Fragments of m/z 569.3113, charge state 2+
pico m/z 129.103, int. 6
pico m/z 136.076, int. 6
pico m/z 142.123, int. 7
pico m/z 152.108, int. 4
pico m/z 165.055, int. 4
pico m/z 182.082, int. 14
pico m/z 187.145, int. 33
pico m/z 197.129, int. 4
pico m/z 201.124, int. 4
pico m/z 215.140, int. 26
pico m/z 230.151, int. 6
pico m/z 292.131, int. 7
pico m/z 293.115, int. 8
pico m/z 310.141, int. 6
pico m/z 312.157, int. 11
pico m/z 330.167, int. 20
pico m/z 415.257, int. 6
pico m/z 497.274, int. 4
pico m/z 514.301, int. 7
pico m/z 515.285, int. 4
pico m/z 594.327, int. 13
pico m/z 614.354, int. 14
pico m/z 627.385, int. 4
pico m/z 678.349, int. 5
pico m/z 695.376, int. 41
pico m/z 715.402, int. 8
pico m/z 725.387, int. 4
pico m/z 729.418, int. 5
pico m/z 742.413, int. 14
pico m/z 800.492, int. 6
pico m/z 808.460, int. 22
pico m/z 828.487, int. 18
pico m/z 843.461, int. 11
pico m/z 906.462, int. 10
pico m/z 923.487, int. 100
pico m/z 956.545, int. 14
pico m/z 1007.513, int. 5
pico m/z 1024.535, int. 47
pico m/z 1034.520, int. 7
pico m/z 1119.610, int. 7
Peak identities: {"y1 +Y": 182.082, "y2 +Q": 310.141, "y5 +KGV": 594.327, "y6 +T": 695.376, "y7 +I": 808.460, "y8 +D": 923.487, "y9 +T": 1024.535, "b2 +LT": 215.140, "b3 +D": 330.167, "b7": 729.418, "b8 +V": 828.487, "b9 +Q": 956.545, "y2-H2O": 292.131, "y2-NH3": 293.115, "y6-NH3": 678.349, "y8-NH3": 906.462, "y9-NH3": 1007.513, "b2-H2O": 197.129, "b3-H2O": 312.157, "a2": 187.145, "a8": 800.492, "int. TK": 230.151, "immonium Y": 136.076}
Ranked matches:
1. LTDITKGVQY | 99%
Formula: C51H84N12O17
Calculated monoisotopic mass: 1136.6077 Da
Error: +0.3 ppm
Share of listed intensity explained: 79%
Observed mass: 1136.608 Da
Residues the ladder does not order: K6-G7

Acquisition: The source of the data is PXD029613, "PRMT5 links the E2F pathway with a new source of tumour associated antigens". The sample was prepared from Homo sapiens. Immunopeptidomics of HLA class I peptides from HCT116 colon cancer cells treated with the PRMT5 inhibitor T1-44 or DMSO vehicle. The aim is to find retained-intron-derived peptides presented on MHC class I after PRMT5 inhibition. Experimental condition: strain: HCT116; material: colon cancer cells. Note that the peptides were measured with no protease digestion. Recorded on Orbitrap Fusion Lumos.